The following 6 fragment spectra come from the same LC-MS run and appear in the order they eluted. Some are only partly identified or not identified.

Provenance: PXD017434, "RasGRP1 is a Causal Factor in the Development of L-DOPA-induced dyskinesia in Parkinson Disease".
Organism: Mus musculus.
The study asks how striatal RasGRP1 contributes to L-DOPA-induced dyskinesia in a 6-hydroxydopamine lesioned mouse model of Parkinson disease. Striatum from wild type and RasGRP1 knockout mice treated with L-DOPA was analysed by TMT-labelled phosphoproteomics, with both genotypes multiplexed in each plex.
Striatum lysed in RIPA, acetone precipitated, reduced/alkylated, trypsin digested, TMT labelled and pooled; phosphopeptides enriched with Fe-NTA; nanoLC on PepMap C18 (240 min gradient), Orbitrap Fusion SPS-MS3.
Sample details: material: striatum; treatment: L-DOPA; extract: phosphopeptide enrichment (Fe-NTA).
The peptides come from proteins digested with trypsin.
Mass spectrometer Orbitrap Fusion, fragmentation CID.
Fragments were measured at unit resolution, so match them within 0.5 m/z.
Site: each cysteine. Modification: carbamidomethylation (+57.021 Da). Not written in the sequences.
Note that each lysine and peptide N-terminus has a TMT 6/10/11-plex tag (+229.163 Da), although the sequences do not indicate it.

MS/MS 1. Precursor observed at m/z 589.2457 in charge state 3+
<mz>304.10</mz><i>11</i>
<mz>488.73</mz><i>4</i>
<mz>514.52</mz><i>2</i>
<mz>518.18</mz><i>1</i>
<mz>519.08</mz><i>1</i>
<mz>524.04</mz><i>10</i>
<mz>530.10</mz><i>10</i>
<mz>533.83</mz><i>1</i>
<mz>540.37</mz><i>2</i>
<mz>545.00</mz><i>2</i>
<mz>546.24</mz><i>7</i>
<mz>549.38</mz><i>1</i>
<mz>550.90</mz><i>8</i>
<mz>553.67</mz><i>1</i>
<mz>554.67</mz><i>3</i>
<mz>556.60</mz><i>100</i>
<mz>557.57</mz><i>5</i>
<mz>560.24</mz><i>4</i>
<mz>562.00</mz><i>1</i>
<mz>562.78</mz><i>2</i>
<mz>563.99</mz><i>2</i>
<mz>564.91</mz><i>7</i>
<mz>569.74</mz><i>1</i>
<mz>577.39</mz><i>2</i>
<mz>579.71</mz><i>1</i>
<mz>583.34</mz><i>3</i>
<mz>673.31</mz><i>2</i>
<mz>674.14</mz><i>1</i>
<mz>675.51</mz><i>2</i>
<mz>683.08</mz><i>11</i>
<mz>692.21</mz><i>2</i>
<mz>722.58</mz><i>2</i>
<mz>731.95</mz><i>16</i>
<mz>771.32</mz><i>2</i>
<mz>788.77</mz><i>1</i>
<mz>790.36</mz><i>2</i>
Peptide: YS[+79.9663]DDGNRETDER
Estimated confidence: possible
Not ruled out: n/a
Marked peaks: {"y2": 304.10, "y8(2+)": 488.73, "y9(2+)": 546.24, "prec-H3PO4(3+)": 556.60, "b2": 560.24, "prec-H2O(3+)": 583.34, "b3": 675.51, "b10-H3PO4(2+)": 683.08, "b10(2+)": 731.95, "b4": 790.36}

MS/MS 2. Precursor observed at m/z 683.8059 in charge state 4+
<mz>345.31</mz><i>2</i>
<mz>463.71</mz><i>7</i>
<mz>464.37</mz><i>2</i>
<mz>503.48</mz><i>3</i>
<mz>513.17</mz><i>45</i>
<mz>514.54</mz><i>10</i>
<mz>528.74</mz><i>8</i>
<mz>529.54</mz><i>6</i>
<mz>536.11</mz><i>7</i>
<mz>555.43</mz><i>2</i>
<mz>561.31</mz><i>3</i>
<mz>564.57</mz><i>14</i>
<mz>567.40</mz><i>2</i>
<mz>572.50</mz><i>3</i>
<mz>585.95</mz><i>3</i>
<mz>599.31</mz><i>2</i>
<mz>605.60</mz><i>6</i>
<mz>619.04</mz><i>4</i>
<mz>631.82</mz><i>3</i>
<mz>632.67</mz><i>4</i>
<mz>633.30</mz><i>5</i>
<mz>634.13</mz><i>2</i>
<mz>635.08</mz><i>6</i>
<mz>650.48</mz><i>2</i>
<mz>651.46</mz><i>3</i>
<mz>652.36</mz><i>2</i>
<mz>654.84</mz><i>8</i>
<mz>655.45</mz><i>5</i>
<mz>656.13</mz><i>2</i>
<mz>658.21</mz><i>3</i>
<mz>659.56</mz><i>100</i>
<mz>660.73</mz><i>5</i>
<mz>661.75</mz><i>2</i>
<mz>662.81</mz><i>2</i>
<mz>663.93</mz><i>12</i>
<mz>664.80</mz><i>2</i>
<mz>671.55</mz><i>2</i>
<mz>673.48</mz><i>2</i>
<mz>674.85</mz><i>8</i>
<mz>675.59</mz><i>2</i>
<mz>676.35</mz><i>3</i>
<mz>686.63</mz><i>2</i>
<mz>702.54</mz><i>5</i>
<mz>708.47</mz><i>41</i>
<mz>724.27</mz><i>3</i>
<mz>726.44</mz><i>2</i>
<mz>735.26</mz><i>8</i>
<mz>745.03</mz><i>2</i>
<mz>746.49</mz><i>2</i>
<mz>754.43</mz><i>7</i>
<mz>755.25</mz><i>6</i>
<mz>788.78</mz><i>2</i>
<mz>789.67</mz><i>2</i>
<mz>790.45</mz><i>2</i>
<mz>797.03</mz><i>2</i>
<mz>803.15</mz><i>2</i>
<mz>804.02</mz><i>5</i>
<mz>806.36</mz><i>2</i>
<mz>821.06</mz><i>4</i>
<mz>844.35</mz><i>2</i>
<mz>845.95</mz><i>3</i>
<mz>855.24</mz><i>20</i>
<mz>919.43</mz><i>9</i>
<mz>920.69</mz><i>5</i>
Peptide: DSEGWDHAHGGGTGDTSRS[+79.9663]PAGLR
Estimated confidence: likely
Not ruled out: DSEGWDHAHGGGTGDTS[+79.9663]RSPAGLR [unlikely]
The fragments leave the site open.
Marked peaks (first sequence): {"y5": 513.17, "b7(2+)": 528.74, "b3": 561.31, "b8(2+) or b15-H2O(3+)": 564.57, "prec-H3PO4(4+)": 659.56, "y16-H3PO4(2+)": 754.43, "b15(2+)": 855.24, "b6": 919.43}

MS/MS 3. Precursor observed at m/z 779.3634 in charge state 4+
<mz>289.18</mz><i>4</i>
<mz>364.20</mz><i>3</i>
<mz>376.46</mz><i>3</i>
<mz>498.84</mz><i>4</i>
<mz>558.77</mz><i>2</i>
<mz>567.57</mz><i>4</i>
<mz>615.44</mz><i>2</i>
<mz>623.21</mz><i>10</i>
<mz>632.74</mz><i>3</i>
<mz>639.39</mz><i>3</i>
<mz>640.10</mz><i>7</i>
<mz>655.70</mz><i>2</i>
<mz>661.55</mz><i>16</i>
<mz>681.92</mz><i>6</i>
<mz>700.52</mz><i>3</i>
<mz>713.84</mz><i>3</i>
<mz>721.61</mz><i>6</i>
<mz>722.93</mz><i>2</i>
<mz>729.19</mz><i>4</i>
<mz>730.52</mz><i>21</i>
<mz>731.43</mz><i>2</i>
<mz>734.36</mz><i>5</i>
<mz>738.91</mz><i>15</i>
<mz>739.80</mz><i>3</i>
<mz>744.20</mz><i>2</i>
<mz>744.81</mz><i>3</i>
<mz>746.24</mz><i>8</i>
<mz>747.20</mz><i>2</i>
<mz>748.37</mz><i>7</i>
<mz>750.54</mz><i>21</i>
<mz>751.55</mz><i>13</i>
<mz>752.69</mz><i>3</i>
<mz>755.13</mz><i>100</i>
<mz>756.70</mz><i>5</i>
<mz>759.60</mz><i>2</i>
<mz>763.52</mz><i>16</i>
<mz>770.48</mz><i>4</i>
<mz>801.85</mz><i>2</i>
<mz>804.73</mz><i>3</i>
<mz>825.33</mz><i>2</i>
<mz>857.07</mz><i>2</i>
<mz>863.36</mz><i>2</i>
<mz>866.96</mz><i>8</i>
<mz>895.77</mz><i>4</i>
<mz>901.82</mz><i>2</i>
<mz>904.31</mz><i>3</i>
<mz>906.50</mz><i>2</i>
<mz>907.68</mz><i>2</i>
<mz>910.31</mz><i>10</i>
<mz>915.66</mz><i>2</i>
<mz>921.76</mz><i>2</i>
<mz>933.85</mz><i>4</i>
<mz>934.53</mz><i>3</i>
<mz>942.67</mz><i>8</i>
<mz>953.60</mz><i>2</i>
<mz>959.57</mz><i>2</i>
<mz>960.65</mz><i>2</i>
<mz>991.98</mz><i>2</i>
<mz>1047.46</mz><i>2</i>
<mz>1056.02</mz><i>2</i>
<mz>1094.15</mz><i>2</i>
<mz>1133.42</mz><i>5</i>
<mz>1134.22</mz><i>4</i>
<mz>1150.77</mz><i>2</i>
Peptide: no reliable match

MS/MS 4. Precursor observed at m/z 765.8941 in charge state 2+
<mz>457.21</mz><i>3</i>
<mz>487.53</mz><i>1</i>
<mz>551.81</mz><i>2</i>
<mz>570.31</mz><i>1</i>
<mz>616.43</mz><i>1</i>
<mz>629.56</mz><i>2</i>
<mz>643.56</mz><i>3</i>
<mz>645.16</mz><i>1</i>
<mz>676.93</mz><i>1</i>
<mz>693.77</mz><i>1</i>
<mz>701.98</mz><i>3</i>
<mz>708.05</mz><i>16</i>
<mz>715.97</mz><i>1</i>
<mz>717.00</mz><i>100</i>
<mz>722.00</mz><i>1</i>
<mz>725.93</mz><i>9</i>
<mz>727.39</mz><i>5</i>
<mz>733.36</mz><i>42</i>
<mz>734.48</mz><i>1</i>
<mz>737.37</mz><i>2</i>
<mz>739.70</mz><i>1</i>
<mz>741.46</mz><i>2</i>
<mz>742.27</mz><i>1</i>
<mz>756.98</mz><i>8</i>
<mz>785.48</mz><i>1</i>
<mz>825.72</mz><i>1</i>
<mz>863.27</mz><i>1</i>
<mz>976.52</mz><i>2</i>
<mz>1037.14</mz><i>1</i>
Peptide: unknown

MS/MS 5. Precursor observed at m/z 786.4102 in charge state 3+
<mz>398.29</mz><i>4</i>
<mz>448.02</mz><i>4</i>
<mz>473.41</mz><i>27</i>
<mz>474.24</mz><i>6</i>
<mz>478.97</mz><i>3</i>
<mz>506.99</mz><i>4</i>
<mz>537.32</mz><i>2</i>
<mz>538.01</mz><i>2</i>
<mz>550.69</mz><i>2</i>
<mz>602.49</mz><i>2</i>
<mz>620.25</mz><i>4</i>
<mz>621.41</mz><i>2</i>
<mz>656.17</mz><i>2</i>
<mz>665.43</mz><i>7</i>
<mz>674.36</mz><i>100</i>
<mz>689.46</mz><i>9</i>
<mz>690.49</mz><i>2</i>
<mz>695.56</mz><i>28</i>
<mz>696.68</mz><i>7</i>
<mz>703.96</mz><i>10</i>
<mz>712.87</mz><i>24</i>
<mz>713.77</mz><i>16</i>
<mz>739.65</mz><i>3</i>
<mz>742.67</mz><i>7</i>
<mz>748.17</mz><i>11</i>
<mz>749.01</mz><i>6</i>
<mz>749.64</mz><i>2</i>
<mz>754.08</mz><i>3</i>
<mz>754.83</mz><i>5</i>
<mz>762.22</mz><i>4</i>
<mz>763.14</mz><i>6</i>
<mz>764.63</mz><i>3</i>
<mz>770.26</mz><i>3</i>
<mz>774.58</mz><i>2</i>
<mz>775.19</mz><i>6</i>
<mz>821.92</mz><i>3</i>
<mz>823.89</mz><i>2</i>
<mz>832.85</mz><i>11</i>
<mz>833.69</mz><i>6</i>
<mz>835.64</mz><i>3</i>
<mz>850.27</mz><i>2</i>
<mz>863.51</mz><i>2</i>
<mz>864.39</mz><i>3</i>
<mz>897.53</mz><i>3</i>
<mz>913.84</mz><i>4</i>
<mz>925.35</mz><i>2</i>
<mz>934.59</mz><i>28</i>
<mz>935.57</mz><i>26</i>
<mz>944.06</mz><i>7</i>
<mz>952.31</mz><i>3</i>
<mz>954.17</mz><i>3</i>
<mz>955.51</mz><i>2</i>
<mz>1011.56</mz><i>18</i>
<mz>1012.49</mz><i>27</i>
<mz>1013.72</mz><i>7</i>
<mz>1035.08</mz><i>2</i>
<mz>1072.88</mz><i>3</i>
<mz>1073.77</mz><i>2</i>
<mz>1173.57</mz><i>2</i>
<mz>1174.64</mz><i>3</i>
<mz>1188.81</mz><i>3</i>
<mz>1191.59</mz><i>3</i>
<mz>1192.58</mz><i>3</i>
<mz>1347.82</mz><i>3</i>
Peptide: not identified

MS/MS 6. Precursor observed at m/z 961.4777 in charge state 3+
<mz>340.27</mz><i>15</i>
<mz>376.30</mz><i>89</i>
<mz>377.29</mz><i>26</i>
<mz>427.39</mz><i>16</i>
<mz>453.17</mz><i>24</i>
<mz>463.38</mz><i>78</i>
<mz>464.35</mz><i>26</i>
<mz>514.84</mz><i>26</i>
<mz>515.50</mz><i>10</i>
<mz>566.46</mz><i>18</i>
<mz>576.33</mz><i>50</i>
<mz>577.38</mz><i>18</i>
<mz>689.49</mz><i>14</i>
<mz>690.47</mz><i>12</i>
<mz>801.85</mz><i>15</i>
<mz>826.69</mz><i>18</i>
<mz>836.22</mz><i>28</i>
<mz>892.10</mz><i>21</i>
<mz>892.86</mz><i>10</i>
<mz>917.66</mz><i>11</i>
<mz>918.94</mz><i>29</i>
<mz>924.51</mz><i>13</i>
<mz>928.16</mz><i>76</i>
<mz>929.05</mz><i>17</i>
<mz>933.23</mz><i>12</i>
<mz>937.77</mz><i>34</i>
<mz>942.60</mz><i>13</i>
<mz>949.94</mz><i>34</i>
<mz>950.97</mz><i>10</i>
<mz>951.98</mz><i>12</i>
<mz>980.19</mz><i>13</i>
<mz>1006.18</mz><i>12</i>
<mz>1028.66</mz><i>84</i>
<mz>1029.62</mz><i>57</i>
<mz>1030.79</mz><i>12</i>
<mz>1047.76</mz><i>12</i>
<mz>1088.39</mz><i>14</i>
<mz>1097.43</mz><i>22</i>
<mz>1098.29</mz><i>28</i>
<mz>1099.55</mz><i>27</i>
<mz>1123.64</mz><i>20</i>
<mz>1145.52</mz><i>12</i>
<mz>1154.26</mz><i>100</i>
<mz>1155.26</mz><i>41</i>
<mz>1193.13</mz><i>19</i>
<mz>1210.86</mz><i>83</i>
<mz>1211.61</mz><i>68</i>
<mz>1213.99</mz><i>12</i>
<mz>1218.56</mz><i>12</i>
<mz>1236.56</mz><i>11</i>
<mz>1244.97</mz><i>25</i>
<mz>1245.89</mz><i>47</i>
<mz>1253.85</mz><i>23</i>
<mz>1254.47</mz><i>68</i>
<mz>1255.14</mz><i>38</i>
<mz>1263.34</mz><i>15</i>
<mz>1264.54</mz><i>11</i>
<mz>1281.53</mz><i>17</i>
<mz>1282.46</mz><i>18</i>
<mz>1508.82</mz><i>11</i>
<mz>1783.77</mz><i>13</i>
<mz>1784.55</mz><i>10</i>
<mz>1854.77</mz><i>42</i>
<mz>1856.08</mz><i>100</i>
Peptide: not identified